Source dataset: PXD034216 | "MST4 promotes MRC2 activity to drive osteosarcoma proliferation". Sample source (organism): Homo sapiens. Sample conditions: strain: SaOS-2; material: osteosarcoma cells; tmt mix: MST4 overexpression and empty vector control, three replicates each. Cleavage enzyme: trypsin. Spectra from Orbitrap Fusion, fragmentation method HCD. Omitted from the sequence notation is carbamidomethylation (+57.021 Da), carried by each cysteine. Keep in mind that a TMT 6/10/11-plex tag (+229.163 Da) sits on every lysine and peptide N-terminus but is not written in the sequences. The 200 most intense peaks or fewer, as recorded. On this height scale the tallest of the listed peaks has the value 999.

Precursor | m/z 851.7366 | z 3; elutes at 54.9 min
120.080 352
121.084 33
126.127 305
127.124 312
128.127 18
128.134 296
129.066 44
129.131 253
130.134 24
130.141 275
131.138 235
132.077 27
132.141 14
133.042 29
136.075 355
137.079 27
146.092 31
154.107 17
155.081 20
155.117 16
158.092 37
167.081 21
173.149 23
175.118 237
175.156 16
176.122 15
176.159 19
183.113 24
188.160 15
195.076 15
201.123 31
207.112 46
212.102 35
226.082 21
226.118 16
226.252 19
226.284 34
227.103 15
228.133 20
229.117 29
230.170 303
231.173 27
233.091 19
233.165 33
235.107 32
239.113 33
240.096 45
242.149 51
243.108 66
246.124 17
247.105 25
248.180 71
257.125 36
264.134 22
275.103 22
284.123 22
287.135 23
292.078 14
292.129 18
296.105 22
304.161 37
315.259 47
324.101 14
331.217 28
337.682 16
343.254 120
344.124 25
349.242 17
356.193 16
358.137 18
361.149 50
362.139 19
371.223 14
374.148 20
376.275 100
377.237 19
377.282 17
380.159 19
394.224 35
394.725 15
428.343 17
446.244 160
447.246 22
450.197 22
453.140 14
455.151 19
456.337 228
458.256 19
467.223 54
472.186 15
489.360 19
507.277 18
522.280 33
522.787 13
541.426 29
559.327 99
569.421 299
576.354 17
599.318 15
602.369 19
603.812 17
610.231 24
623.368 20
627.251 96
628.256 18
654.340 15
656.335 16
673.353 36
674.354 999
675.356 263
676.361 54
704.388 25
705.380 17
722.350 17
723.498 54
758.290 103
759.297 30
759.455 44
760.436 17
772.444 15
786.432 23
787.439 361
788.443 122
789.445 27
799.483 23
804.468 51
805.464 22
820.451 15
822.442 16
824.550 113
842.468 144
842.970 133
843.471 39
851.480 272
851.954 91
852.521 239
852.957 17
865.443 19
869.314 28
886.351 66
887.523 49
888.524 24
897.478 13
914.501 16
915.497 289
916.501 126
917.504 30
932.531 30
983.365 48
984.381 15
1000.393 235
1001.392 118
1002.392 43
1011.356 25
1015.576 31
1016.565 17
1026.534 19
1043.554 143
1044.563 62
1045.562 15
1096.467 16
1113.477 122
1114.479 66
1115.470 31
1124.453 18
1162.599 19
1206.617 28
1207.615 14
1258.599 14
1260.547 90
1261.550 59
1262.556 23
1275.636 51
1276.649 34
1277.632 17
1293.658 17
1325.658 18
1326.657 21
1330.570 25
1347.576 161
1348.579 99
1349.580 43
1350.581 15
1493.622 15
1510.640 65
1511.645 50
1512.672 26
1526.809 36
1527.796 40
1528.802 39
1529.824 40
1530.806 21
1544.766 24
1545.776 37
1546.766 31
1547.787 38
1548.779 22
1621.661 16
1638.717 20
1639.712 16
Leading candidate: TDLDLQQYSFINQMCYER (high, 99%)
Mass error: +0.0 ppm | Cleavages seen: 17 of 17 | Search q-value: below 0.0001 | Protein match: Volume-regulated anion channel subunit LRRC8C (LRRC8C, Q8TDW0) | Position in protein: 101-118 | Organism: Homo sapiens | Measured neutral mass: 2552.188 Da | Order not shown by the fragments: none
Assignments: 120.080 immonium F | 121.084 immonium F isotope | 126.127 reporter | 127.124 reporter | 128.127 reporter | 128.134 reporter | 129.131 reporter | 130.134 reporter | 130.141 reporter | 131.138 reporter | 132.141 reporter isotope | 133.042 immonium C(cam) | 136.075 immonium Y | 137.079 immonium Y isotope | 158.092 y1-NH3 | 175.118 y1 | 176.122 y1 isotope | 201.123 int. DL-CO | 207.112 int. SF-CO | 228.133 int. IN | 229.117 int. DL | 230.170 whole tag | 231.173 whole tag isotope | 235.107 int. SF | 242.149 int. LQ | 243.108 int. NQ | 257.125 int. QQ | 264.134 int. QY-CO | 287.135 y2-NH3 | 292.078 int. MC | 292.129 int. QY | 296.105 int. CY-CO | 304.161 y2 | 324.101 int. CY | 331.217 b1 | 356.193 int. INQ | 374.148 int. NQM | 446.244 b2 | 447.246 b2 isotope | 450.197 y3-NH3 | 453.140 int. CYE | 467.223 y3 | 559.327 b3 | 610.231 y4-NH3 | 627.251 y4 | 628.256 y4 isotope | 674.354 b4 | 675.356 b4 isotope | 676.361 b4 2nd isotope | 758.290 y5 | 759.297 y5 isotope | 787.439 b5 | 788.443 b5 isotope | 789.445 b5 2nd isotope | 886.351 y6 | 897.478 b6-H2O | 915.497 b6 | 916.501 b6 isotope | 917.504 b6 2nd isotope | 983.365 y7-NH3 | 1000.393 y7 | 1001.392 y7 isotope | 1002.392 y7 2nd isotope | 1026.534 b7-NH3 | 1043.554 b7 | 1044.563 b7 isotope | 1045.562 b7 2nd isotope | 1113.477 y8 | 1114.479 y8 isotope | 1206.617 b8 | 1207.615 b8 isotope | 1260.547 y9 | 1261.550 y9 isotope | 1262.556 y9 2nd isotope | 1275.636 b9-H2O | 1276.649 b9-H2O isotope | 1293.658 b9 | 1347.576 y10 | 1348.579 y10 isotope | 1349.580 y10 2nd isotope | 1350.581 y10 3rd isotope | 1493.622 y11-NH3 | 1510.640 y11 | 1511.645 y11 isotope | 1621.661 y12-NH3